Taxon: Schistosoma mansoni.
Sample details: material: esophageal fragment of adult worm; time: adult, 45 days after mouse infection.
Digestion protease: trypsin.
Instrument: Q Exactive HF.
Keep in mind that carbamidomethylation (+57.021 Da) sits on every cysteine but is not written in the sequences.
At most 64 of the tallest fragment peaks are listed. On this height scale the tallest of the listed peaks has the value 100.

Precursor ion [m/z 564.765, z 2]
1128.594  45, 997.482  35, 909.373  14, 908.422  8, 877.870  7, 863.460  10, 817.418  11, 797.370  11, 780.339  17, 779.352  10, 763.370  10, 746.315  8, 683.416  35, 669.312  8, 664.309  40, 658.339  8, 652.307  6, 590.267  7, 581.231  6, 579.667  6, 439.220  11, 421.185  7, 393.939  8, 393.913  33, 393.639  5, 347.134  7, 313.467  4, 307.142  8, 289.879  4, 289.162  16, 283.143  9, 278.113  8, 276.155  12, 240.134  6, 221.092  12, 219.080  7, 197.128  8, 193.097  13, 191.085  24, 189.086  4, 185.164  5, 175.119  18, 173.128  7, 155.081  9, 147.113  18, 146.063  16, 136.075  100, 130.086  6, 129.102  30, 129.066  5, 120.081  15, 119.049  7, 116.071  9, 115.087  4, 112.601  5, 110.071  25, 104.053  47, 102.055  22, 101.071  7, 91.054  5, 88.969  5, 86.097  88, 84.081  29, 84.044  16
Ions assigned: y1 at 147.113, y2 at 276.155, y3 at 439.220, y5 at 669.312, y6 at 797.370, y8 at 997.482, b2 at 219.080, y1-H2O at 129.102, y1-NH3 at 130.086, y6-H2O at 779.352, y6-NH3 at 780.339, a2 at 191.085, immonium E-H2O at 84.044, immonium K-NH3 at 84.081, immonium L/I at 86.097, immonium Q at 101.071, immonium E at 102.055, immonium M at 104.053, immonium Y at 136.075
Putative peptide: MSLQETYEK
Match confidence: 0.99
Formula: C48H77N11O18S | Theoretical neutral mass: 1127.5169 Da | Intensity explained: 50% | Bonds covered: 7 of 8 | Precursor neutral mass: 1127.515 Da